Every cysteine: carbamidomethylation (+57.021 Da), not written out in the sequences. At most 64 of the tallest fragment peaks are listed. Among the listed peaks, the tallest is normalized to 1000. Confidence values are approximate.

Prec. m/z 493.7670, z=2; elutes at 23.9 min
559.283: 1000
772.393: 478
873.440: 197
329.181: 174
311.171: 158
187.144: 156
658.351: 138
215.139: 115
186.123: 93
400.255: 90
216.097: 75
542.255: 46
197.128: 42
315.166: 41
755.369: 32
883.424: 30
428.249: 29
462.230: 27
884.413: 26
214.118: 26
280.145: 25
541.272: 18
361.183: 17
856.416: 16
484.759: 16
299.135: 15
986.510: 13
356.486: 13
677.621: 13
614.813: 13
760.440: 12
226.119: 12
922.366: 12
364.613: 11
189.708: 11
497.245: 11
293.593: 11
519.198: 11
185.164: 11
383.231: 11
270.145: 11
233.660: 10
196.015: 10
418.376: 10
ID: ITNVPTGER, near certain
Mods: none
Calculated mass: 985.5193 Da
Precursor mass error: +0.2 ppm
Explained intensity: 92%
Backbone bonds with an ion: 6 of 8
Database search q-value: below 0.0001
Organism: Chaetomium thermophilum
Neutral mass: 985.519 Da
Identified fragments:
y3 361.183
y4 462.230
y5 559.283
y5(2+) 280.145
y6 658.351
y7 772.393
y8 873.440
b2 215.139
b3 329.181
b4 428.249
y5-H2O 541.272
y5-NH3 542.255
y7-NH3 755.369
y8-NH3 856.416
b2-H2O 197.128
b3-H2O 311.171
a2 187.144
a4 400.255
precursor-H2O(2+) 484.759
internal-NV-CO 186.123
internal-NV 214.118
internal-TN 216.097
internal-TNV 315.166

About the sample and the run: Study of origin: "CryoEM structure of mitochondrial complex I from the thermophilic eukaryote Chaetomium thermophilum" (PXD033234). Sample source (organism): Thermochaetoides thermophila. Sample conditions: material: purified mitochondrial complex I. Digest: trypsin. Tandem mass spectra were obtained on Orbitrap Fusion Lumos by means of HCD fragmentation.